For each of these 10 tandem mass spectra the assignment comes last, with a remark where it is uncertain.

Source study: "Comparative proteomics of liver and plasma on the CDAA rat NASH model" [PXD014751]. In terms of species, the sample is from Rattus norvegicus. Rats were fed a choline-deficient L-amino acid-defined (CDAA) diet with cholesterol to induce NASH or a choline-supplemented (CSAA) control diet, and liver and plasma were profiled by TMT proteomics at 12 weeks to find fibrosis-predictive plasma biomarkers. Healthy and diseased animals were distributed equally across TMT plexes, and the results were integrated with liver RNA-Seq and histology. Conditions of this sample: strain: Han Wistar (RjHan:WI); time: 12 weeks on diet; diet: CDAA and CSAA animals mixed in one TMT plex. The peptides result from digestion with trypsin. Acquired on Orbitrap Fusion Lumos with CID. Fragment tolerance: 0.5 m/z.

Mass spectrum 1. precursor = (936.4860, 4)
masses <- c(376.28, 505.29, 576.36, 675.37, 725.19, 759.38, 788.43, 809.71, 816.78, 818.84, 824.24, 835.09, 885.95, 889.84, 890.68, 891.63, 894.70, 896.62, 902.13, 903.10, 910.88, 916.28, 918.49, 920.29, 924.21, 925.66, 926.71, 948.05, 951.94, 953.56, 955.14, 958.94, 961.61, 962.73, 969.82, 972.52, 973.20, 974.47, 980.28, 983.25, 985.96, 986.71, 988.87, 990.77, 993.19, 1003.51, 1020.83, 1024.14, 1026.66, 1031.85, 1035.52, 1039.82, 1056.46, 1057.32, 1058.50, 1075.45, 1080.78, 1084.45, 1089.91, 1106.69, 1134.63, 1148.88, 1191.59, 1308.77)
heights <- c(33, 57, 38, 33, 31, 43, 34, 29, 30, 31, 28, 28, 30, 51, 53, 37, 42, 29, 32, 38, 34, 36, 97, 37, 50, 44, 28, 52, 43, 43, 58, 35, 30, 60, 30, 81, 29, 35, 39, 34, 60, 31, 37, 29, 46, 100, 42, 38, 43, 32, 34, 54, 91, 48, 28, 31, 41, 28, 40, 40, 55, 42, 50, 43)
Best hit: [TMT6plex]-AFMEALQAGADISMIGQFGVGFYSAYLVAEK[TMT6plex] (90%)
Annotation: y1 at 376.28, y2 at 505.29, y3 at 576.36, y6 at 951.94, b7 at 1020.83, y17²⁺ at 1039.82, b18²⁺ at 1056.46, b9 or y19²⁺ at 1148.88

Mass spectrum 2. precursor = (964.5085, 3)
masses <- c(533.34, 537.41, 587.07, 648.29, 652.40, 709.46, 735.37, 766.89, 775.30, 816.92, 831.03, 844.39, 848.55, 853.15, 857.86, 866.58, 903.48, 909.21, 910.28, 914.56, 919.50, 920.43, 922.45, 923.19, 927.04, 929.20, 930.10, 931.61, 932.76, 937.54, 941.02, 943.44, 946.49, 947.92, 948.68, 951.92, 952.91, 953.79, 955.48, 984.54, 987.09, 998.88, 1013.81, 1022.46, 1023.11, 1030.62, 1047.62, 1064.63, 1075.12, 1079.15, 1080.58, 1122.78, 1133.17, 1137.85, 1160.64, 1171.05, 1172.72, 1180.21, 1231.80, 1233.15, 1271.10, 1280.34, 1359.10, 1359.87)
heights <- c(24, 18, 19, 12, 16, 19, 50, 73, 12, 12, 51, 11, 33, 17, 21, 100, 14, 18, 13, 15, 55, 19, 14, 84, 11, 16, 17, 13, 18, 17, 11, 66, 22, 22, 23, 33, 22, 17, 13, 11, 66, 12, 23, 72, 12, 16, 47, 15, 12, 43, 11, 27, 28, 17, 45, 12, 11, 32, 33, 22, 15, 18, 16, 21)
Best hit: [TMT6plex]-K[TMT6plex]VEEEVMNDQALQALSDSLGTR (99%)
Annotation: y5 at 533.34, b5²⁺ at 537.41, b6²⁺ at 587.07, y6 at 648.29, b7²⁺ at 652.40, b8²⁺ at 709.46, y7 at 735.37, b9²⁺ at 766.89, b10²⁺ at 831.03, y8 at 848.55, b11²⁺ at 866.58, y9 at 919.50, y9 isotope at 920.43, b12²⁺ at 923.19, b13²⁺ at 987.09, b14²⁺ at 1022.46, y10 at 1047.62, b15²⁺ at 1079.15, b16²⁺ at 1122.78, y11 at 1160.64, b6 at 1172.72, b17²⁺ at 1180.21, y12 at 1231.80, b19²⁺ at 1280.34

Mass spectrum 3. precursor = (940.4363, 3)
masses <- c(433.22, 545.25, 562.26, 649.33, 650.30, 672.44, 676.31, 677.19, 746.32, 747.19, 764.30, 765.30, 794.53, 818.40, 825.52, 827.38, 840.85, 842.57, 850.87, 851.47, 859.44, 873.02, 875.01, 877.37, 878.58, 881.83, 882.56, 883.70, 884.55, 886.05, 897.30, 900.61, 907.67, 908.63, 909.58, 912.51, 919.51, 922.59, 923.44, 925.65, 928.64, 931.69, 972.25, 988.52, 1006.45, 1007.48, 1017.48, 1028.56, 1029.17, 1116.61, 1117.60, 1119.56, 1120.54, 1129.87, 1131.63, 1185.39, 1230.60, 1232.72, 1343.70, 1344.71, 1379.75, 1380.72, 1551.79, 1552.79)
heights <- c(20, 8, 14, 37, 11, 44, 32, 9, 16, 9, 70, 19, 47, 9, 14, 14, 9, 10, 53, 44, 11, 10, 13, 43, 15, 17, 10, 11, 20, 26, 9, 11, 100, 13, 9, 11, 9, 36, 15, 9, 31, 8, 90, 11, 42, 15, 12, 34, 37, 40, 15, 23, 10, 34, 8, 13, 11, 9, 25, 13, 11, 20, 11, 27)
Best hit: [TMT6plex]-EADMPDEVNIDELLELDSEEER (99%)
Annotation: y3 at 433.22, b3 at 545.25, y4 at 562.26, y5 at 649.33, y5 isotope at 650.30, b10²⁺ or y11-H2O²⁺ at 672.44, b4 at 676.31, b4 isotope at 677.19, y6-H2O at 746.32, y6-H2O isotope at 747.19, y6 at 764.30, y6 isotope at 765.30, b12²⁺ at 794.53, b13²⁺ at 850.87, y7-H2O at 859.44, y7 at 877.37, b14²⁺ at 907.67, b15²⁺ at 972.25, y8-H2O at 988.52, y8 at 1006.45, y8 isotope at 1007.48, b7 at 1017.48, b16²⁺ at 1028.56, b8 at 1116.61, b8 isotope at 1117.60, y9 at 1119.56, y9 isotope at 1120.54, b18²⁺ at 1129.87, b9 at 1230.60, y10 at 1232.72, b10 at 1343.70, b10 isotope at 1344.71

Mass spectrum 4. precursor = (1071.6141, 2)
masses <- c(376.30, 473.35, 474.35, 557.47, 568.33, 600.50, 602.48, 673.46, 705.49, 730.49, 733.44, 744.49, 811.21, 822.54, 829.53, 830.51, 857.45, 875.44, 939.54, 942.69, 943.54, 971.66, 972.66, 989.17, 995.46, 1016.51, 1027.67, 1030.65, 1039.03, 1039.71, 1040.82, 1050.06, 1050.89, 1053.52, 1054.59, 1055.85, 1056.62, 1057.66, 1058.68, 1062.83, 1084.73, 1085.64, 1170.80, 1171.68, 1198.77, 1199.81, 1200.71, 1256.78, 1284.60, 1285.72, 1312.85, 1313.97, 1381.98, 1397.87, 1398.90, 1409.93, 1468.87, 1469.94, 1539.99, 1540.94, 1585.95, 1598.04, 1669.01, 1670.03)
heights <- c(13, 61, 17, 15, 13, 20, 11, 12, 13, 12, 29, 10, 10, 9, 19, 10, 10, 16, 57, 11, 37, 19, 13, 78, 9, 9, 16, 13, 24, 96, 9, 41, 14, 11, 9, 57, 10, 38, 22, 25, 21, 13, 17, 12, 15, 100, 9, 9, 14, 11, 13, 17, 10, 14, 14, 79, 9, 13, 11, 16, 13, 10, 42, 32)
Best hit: none found

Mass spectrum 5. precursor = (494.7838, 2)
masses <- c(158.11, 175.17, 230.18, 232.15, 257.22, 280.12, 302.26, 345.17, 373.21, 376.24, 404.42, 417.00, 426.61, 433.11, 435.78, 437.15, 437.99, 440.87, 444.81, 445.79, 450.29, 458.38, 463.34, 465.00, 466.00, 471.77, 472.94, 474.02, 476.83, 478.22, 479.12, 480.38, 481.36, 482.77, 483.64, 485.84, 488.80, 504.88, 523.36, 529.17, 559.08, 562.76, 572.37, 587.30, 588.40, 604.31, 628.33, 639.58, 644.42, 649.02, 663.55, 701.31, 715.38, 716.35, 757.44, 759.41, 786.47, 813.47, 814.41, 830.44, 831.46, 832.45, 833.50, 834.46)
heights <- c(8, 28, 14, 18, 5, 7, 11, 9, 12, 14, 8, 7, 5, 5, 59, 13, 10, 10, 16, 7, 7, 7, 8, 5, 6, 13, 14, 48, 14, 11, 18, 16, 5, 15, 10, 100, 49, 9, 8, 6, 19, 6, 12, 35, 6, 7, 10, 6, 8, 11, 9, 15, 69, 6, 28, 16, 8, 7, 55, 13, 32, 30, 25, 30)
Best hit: [TMT6plex]-DLGEIGR (55%)
Annotation: y1-NH3 at 158.11, y1 at 175.17, y2 at 232.15, b1 or y3 at 345.17, b2 at 458.38, precursor-H2O²⁺ at 485.84, y6 at 644.42, b5 at 757.44, a6 at 786.47, b6 at 814.41

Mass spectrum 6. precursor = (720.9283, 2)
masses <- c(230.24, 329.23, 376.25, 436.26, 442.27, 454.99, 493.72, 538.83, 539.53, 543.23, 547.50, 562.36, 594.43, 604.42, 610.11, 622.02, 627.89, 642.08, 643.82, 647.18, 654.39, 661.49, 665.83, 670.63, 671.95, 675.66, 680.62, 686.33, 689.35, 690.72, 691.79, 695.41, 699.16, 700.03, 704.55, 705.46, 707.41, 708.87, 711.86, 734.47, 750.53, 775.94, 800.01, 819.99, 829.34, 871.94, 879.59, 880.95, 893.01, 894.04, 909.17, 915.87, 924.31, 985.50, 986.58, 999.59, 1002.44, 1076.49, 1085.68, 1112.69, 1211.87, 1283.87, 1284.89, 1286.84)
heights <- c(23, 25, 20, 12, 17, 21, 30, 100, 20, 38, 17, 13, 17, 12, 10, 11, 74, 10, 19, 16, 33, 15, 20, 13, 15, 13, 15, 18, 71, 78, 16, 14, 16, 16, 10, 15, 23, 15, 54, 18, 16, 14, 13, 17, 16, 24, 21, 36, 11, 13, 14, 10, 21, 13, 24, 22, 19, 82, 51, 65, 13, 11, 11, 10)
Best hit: [TMT6plex]-VLYELSMK[TMT6plex] (45%)
Annotation: b1 at 329.23, y1 at 376.25, b2 at 442.27, y3 at 594.43, y4 at 707.41, precursor-H2O²⁺ at 711.86, b4 at 734.47, y6 at 999.59, y7 at 1112.69

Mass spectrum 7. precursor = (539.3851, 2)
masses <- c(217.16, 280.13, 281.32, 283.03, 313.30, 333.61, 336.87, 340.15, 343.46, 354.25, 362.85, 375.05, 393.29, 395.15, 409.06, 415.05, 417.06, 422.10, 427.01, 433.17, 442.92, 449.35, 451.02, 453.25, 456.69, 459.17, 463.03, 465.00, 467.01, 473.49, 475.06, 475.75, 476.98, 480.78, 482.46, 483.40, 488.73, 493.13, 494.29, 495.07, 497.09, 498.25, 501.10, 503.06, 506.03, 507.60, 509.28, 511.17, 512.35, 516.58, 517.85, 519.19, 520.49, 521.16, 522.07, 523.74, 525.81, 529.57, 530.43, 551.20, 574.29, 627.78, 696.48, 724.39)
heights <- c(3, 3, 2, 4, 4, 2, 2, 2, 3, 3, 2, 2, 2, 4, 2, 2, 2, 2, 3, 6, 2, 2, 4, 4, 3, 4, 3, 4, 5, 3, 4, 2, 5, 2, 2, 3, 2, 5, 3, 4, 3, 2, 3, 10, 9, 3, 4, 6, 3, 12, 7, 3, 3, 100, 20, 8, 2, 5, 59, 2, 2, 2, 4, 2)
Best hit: no reliable match

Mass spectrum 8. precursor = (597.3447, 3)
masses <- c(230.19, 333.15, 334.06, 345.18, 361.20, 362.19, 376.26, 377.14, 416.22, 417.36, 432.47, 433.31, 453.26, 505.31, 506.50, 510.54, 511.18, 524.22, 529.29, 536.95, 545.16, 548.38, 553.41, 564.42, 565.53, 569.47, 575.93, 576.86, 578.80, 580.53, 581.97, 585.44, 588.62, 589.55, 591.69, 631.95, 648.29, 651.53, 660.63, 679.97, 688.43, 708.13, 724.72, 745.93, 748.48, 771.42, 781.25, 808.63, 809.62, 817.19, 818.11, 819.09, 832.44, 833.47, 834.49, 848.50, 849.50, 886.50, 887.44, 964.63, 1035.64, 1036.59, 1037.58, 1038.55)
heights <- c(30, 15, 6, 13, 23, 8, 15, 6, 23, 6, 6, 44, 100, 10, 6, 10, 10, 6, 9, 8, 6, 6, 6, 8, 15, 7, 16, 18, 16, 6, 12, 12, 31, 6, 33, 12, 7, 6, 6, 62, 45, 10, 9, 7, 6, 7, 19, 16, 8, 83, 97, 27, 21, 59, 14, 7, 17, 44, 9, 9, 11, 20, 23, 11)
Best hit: unidentified

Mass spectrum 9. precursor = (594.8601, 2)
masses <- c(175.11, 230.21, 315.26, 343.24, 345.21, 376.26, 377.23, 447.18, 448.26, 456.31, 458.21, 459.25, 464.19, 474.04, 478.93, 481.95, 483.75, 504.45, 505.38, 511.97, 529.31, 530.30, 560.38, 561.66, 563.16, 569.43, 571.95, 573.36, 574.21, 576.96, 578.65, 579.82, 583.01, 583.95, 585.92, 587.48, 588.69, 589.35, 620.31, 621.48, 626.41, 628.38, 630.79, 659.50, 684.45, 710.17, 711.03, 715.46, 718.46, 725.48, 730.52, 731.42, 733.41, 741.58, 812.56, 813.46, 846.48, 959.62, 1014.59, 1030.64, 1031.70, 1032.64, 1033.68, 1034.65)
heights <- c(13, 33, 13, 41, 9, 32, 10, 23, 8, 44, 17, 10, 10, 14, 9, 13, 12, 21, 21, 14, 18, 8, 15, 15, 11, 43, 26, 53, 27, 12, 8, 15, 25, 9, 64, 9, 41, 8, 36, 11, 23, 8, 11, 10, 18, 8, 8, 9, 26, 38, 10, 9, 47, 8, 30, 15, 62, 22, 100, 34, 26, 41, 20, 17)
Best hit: no confident match

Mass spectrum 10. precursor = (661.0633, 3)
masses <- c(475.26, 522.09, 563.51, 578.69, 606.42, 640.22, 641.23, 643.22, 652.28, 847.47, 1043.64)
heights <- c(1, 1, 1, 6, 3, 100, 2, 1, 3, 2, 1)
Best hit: unknown